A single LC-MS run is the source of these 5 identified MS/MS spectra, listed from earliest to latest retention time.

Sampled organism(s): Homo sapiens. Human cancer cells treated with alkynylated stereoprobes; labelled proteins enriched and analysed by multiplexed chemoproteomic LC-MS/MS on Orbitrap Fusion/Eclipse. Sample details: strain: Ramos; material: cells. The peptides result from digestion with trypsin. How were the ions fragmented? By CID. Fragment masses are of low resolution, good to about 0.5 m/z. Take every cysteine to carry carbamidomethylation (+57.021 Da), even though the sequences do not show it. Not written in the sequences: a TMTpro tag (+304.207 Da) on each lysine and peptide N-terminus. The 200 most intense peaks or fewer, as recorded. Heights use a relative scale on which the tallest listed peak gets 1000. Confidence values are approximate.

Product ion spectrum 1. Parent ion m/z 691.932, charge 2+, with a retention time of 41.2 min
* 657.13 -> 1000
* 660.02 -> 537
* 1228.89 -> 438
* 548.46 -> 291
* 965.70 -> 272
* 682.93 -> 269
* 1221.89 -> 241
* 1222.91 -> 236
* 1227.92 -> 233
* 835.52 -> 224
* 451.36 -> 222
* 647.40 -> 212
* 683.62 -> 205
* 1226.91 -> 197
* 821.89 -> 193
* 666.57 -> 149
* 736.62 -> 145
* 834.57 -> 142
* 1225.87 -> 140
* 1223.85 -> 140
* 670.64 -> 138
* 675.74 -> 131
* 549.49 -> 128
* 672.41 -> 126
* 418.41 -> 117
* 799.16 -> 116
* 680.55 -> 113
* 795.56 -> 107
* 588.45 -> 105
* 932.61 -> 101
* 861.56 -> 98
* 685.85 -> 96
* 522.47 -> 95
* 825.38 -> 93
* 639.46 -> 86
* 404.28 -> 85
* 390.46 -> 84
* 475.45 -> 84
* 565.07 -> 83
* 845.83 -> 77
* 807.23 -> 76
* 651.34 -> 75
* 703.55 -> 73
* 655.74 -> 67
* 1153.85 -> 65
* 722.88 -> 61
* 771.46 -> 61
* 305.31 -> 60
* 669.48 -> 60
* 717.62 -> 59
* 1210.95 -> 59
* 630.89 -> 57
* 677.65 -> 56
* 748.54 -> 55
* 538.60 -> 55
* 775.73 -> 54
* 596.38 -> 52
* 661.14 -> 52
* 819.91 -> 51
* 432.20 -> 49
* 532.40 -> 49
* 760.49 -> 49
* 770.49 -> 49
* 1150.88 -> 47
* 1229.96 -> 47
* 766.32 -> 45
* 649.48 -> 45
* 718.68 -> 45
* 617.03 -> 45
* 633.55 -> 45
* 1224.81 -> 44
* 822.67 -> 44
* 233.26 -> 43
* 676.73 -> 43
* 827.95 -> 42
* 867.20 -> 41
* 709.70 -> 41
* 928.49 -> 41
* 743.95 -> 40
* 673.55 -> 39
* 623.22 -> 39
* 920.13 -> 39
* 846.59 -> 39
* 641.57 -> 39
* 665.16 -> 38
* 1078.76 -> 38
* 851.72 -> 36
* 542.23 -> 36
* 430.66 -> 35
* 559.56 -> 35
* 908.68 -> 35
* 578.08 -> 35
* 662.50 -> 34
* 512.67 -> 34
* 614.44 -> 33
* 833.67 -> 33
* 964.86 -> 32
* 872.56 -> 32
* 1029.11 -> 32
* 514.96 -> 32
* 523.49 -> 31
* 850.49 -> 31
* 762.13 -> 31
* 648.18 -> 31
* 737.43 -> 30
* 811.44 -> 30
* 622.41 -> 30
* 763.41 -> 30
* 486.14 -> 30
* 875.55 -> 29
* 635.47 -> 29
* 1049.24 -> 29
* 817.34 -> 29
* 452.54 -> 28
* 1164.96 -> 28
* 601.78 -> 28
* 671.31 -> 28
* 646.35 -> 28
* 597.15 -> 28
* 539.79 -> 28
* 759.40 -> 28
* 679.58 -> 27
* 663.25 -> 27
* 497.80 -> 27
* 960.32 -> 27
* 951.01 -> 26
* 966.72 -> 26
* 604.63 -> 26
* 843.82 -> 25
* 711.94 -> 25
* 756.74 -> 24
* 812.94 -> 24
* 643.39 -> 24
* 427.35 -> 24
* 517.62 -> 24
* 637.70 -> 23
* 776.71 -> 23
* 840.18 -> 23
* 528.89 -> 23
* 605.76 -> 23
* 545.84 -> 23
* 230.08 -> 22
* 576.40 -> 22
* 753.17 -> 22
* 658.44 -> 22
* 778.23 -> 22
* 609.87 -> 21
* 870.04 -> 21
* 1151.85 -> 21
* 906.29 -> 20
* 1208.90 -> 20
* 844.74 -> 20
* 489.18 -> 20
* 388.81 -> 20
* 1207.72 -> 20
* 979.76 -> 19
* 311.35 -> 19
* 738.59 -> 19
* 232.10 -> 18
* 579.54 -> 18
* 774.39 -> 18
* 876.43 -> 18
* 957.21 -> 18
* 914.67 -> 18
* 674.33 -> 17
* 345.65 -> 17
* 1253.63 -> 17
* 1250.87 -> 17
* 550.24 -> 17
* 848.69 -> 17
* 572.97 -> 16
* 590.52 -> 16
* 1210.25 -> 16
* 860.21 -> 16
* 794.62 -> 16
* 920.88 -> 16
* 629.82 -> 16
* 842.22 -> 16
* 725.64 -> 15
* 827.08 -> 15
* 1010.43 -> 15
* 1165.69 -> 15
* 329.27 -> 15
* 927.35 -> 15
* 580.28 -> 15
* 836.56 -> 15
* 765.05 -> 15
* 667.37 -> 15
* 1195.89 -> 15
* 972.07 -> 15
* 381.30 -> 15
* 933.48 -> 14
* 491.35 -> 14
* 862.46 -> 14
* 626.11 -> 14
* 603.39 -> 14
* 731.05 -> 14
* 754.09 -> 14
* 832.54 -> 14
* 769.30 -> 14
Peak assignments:
451.36  y1 +K
538.60  y2 +S
666.57  y3 +Q
795.56  y4 +E
908.68  y5 +L
965.70  y6 +G
418.41  b1 +L
475.45  b2 +G
588.45  b3 +L
717.62  b4 +E
932.61  b6 +QS
390.46  a1
682.93  prec-H2O++
452.54  y1 isotope
933.48  b6 isotope
966.72  y6 isotope
Potential peptides:
#1 LGLEQSK | fairly confident
#2 INDTIAK | doubtful
Another sequence also explains some of the peaks.
Calculated mass: 1381.8426 Da
Explained intensity: 14%
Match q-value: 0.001

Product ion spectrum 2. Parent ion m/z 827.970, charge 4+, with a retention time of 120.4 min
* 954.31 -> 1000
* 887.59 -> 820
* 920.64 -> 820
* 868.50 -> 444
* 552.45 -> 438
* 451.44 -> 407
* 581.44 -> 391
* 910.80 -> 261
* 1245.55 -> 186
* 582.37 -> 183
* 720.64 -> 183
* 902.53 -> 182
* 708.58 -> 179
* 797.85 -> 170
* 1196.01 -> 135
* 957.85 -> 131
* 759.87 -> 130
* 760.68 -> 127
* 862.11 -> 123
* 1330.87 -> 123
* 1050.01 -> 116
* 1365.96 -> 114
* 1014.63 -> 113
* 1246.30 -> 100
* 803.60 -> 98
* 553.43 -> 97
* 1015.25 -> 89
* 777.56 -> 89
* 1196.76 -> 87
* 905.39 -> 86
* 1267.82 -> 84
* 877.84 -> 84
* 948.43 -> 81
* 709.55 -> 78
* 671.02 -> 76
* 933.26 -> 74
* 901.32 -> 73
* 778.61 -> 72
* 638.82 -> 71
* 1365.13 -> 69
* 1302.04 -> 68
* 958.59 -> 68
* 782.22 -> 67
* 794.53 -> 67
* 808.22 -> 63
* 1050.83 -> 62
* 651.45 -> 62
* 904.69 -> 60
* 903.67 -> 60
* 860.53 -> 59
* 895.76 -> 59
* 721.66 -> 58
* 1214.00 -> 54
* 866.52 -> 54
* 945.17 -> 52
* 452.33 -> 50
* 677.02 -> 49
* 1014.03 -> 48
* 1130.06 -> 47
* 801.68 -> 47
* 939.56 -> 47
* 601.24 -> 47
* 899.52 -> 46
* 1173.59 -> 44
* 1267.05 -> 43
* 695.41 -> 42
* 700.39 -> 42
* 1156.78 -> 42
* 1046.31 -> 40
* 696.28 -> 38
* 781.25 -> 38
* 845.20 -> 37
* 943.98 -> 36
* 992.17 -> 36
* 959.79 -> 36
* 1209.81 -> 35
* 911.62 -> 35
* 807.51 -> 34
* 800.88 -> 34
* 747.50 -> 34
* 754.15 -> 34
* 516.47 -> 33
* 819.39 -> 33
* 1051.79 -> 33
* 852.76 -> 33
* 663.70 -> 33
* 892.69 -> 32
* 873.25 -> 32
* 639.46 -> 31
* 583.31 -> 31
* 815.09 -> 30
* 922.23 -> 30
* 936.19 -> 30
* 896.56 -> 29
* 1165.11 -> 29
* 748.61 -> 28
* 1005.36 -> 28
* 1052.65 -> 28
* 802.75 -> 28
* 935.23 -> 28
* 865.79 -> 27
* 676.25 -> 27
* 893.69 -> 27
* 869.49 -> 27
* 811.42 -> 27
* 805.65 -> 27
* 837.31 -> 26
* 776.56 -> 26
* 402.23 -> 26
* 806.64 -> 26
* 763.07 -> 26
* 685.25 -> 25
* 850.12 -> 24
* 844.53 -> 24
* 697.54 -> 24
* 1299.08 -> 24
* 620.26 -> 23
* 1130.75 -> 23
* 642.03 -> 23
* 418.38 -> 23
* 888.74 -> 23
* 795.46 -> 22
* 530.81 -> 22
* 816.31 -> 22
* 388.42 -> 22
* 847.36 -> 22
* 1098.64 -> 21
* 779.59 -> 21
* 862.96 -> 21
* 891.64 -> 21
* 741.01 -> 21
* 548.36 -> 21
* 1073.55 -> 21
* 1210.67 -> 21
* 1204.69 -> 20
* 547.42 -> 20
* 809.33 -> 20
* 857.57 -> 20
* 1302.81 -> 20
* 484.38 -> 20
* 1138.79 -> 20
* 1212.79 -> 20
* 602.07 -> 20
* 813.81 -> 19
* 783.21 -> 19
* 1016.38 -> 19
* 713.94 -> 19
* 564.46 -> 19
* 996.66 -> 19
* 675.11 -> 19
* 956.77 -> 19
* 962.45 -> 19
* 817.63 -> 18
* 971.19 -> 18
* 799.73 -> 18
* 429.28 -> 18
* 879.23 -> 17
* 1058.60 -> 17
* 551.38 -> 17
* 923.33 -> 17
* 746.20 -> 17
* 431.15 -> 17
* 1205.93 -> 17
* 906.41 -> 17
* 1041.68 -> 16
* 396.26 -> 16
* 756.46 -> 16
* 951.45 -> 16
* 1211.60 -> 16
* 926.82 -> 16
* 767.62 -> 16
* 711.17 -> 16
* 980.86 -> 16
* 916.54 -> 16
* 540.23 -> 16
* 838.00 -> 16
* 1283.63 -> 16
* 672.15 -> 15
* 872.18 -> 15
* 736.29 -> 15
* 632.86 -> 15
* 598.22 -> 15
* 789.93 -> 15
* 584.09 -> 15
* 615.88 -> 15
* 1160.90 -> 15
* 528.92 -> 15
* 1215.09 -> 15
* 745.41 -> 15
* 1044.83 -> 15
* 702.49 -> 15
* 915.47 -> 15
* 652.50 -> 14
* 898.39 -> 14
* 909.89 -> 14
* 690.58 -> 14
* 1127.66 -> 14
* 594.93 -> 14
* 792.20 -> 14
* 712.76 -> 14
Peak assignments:
581.44  y5
777.56  y7 +PV
891.64  y8 +N
418.38  b1 +I
747.50  b4 +AEE
860.53  b5 +L
759.87  b8++ +PKE
957.85  b12++
1050.01  b14++ +IA
582.37  y5 isotope
Potential peptides:
#1 IAEELPKEPQGIIACCNPVPPLVR | fairly confident
Calculated mass: 3307.8282 Da
Explained intensity: 9%
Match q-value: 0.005

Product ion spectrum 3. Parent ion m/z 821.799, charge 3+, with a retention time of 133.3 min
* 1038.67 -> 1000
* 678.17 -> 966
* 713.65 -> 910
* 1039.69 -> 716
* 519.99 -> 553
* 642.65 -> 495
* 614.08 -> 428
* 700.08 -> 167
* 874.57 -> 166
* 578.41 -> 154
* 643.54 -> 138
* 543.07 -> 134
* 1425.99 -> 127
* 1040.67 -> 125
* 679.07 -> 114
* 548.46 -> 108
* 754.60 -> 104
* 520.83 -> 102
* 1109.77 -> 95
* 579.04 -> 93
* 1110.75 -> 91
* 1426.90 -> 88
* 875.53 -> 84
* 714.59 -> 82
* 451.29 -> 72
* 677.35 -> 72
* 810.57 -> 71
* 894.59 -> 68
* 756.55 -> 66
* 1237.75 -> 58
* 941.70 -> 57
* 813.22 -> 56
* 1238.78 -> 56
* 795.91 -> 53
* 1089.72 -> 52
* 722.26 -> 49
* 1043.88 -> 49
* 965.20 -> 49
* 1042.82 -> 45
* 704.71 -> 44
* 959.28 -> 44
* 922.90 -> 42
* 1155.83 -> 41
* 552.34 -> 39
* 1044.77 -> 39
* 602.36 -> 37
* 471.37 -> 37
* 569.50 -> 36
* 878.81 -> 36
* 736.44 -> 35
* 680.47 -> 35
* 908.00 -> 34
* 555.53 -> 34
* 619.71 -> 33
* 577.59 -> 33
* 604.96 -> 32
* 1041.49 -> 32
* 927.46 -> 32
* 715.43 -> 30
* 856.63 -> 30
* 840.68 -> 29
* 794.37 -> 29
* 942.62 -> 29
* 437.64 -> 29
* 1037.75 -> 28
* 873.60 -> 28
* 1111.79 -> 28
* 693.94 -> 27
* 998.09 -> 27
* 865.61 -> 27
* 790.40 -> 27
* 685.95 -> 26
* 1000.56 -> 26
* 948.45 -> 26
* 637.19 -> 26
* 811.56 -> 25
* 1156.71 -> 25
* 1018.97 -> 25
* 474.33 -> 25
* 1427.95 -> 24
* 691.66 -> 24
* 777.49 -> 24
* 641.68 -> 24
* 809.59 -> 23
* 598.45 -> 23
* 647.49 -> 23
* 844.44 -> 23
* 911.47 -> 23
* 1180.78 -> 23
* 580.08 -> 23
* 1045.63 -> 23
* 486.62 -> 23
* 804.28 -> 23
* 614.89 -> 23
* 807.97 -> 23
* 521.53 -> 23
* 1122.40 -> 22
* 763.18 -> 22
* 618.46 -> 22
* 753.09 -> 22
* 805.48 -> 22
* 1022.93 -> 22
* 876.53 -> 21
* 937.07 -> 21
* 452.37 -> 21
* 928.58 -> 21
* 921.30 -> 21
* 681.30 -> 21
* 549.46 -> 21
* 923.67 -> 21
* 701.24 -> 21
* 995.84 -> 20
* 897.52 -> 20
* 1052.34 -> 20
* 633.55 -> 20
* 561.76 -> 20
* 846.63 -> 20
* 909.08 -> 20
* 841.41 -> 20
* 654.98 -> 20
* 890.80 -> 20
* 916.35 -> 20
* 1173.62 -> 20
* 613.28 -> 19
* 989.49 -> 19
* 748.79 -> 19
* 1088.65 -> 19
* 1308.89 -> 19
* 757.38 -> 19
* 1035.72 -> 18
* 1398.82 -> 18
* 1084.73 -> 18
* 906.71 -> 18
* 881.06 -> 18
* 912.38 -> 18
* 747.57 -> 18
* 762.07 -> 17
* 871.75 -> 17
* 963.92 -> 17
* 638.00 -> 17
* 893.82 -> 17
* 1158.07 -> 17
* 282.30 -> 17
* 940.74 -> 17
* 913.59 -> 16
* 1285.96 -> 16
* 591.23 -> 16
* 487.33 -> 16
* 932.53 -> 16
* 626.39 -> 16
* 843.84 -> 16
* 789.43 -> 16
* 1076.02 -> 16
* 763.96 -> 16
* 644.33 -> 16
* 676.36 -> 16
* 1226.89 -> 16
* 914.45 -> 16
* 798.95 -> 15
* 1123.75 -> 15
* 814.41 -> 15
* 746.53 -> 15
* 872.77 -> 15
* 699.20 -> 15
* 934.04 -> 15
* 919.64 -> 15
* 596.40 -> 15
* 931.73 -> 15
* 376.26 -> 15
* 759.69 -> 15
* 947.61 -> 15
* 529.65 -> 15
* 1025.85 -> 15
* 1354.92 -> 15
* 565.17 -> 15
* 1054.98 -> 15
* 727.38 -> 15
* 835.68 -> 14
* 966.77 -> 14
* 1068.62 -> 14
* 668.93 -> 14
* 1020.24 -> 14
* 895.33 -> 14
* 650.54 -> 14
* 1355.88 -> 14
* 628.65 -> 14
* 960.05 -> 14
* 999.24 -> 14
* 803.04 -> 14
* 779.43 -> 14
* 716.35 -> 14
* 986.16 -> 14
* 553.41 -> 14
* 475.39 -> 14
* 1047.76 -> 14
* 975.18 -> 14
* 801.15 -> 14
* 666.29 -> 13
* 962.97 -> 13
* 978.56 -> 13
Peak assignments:
474.33  y3 +WLR
602.36  y4 +Q
941.70  y7 +PEL
1038.67  y8 +P
519.99  y8++
1109.77  y9 +A
1180.78  y10 +A
1237.75  y11 +G
618.46  b3 +ALE
874.57  b5 +QQ
543.07  b7++ +PL
1155.83  b8 +A
578.41  b8++
614.08  b9++ +A
642.65  b10++ +G
678.17  b11++ +A
1425.99  b12 +A
713.65  b12++
875.53  b5 isotope
942.62  y7 isotope
1039.69  y8 isotope
1156.71  b8 isotope
1238.78  y11 isotope
1426.90  b12 isotope
Potential peptides:
#1 ALEQQPLAAGAAPPELQWLR | confident
Calculated mass: 2462.3606 Da
Explained intensity: 55%
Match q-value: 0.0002

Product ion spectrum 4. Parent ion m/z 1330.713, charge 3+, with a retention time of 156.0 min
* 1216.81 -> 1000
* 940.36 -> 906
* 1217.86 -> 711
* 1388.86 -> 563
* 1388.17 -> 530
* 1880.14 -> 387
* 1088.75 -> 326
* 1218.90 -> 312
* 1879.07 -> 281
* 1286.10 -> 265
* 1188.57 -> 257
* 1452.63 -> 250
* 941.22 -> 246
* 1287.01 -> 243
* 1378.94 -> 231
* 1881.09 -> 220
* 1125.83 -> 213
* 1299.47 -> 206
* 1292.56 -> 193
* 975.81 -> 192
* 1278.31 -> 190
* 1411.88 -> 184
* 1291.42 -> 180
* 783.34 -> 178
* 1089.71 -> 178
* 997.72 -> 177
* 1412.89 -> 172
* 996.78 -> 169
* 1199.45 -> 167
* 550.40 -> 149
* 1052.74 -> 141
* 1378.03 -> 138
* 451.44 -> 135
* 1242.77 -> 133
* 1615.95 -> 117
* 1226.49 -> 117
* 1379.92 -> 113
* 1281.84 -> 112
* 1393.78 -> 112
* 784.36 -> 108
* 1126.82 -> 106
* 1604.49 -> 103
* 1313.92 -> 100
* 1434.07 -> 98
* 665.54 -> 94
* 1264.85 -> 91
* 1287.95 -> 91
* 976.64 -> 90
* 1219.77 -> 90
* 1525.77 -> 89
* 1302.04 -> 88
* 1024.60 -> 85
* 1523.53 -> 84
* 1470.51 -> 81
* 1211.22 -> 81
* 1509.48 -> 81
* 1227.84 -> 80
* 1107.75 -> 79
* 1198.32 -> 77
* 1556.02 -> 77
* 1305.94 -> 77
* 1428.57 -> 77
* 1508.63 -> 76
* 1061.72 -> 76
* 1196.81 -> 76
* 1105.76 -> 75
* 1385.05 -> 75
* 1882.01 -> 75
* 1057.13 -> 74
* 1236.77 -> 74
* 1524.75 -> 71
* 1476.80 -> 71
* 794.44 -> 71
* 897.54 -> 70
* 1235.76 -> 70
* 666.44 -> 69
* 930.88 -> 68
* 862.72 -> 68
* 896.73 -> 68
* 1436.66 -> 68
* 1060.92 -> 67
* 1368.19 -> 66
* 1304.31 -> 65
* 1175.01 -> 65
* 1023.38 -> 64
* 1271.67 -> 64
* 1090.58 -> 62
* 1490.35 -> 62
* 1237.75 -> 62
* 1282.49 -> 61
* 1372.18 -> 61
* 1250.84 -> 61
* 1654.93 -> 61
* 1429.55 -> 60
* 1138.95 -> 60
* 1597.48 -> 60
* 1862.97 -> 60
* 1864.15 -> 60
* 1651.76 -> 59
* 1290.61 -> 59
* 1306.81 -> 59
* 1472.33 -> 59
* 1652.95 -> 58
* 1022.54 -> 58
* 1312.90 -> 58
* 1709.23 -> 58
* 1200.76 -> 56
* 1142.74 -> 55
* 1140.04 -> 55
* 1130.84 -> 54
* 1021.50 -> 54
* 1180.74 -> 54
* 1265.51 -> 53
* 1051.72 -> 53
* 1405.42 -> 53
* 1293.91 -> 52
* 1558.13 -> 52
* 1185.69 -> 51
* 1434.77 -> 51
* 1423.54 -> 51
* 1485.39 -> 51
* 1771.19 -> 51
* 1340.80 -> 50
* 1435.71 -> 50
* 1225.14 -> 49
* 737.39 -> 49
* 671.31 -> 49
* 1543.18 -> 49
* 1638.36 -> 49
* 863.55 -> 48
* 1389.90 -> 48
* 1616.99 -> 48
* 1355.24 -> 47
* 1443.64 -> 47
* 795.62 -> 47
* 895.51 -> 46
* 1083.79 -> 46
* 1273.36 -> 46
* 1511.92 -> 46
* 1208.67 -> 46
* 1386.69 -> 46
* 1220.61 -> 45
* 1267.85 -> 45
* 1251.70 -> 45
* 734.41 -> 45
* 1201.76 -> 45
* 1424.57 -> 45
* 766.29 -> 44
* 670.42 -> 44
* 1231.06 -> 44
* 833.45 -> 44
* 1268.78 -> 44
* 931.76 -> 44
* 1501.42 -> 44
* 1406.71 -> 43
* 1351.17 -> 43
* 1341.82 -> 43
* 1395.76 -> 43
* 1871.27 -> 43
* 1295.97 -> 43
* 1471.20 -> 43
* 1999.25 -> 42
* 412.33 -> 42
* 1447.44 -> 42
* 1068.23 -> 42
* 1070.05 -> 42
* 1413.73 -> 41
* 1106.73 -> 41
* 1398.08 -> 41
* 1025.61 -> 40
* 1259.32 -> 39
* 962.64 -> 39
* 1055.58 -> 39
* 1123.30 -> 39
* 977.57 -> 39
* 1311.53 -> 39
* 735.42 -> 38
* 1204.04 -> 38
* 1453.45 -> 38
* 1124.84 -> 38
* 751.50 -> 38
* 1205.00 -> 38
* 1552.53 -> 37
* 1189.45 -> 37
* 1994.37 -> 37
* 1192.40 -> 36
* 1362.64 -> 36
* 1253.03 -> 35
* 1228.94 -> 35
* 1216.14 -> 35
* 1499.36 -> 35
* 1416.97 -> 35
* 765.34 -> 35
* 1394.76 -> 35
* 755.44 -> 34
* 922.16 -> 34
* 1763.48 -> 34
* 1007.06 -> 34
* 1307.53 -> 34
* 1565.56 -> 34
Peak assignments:
451.44  y1 +K
550.40  y2 +V
665.54  y3 +D
1340.80  y9
1411.88  y10 +A
1879.07  y14
940.36  y14++
1388.17  y22++
975.81  b6
1088.75  b7 +L
1216.81  b8 +Q
1999.25  b15
1107.75  y7-H2O
1393.78  y10-H2O
1378.94  y22-H2O++
1312.90  b9-NH3
996.78  y15++ or y6
1125.83  y17++ or y7
976.64  b6 isotope
1089.71  b7 isotope
1217.86  b8 isotope
1341.82  y9 isotope
1394.76  y10-H2O isotope
1412.89  y10 isotope
1880.14  y14 isotope
Potential peptides:
#1 STLQQLLQLPQGEEEIPEQIANTETTEDVK | confident
Calculated mass: 3989.0978 Da
Explained intensity: 33%
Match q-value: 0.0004

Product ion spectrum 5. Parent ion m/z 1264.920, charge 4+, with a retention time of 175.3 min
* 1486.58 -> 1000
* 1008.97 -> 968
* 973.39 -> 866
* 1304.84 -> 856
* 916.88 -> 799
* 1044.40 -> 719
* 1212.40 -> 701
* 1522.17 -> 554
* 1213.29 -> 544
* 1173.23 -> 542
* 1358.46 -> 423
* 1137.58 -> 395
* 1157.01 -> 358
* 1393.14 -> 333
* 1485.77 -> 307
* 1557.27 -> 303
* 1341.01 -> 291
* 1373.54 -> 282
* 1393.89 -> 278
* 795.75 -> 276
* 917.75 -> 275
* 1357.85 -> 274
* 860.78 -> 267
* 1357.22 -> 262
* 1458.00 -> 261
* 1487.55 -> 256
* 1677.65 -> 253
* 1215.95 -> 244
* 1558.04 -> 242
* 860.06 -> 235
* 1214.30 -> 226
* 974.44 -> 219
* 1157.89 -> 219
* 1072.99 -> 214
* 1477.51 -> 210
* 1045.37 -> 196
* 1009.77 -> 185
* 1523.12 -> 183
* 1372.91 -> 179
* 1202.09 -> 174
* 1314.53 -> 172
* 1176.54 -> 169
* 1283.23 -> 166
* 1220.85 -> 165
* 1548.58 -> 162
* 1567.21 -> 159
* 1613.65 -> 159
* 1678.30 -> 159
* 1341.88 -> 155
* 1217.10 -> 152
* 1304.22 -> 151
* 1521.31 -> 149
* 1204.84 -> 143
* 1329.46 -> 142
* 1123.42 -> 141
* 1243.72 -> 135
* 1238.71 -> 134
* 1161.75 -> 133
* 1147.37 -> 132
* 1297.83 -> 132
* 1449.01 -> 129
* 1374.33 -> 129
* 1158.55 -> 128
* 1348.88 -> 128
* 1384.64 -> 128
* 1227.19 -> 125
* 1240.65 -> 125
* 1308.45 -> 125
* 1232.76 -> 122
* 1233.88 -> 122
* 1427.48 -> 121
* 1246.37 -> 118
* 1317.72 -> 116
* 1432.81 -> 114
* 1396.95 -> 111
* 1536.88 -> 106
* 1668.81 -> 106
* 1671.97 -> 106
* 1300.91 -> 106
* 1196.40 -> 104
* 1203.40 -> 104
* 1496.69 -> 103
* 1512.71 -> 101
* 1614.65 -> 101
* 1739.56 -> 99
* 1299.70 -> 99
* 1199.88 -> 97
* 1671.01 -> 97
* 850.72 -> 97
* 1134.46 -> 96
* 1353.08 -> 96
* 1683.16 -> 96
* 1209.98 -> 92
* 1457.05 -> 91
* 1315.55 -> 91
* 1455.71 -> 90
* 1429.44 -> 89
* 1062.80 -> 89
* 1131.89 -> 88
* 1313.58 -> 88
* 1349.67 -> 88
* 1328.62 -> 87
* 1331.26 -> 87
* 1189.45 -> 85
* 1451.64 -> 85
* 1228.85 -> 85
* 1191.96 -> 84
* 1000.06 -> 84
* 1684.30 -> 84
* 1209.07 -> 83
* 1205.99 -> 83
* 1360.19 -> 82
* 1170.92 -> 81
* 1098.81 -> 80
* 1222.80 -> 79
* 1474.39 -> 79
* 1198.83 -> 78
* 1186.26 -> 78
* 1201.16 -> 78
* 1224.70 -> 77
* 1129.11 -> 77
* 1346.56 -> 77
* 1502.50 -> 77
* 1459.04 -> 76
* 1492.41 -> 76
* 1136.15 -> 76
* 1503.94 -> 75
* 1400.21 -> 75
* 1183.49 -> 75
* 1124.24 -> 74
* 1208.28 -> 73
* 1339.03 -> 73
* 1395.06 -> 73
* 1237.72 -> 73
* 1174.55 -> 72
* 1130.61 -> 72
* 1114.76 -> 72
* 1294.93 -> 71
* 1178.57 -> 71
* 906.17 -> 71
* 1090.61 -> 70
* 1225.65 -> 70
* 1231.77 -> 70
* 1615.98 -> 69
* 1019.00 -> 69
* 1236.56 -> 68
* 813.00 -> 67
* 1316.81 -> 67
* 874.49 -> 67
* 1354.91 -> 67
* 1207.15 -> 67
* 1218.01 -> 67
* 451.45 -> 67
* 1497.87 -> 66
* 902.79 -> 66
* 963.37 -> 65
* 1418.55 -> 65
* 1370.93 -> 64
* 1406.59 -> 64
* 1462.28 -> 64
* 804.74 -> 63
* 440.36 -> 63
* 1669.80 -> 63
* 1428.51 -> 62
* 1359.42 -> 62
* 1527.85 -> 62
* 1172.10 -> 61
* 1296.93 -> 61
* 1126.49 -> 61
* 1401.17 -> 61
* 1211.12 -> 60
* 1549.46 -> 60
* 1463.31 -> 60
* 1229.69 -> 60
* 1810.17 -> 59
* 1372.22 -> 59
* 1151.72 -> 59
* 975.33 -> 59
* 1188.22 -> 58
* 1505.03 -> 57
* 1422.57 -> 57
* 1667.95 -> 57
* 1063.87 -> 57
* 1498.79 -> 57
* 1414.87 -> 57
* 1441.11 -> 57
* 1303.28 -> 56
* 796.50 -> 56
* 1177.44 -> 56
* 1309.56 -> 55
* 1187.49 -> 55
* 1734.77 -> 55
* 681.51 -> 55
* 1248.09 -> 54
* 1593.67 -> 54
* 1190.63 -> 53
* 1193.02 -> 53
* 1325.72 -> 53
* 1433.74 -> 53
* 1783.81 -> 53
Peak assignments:
1328.62  y20++
1357.22  y21++ +G
1393.14  y22++ +A
1485.77  y24++ +GE
1521.31  y25++ +A
1157.01  y29+++
850.72  b2 +LK
1131.89  b5 +PAL
795.75  b9++
860.06  b10++ +E
916.88  b11++ +L
973.39  b12++ +L
1044.40  b14++ +AA
1137.58  b16++ +GE
1567.21  b25++
1114.76  b5-NH3
1457.05  y23++ or b8-H2O
Potential peptides:
#1 LKPALETLDELLAAGEAGTFDVAVVDADKENCSAYYER | fairly confident
Calculated mass: 5055.6209 Da
Explained intensity: 18%
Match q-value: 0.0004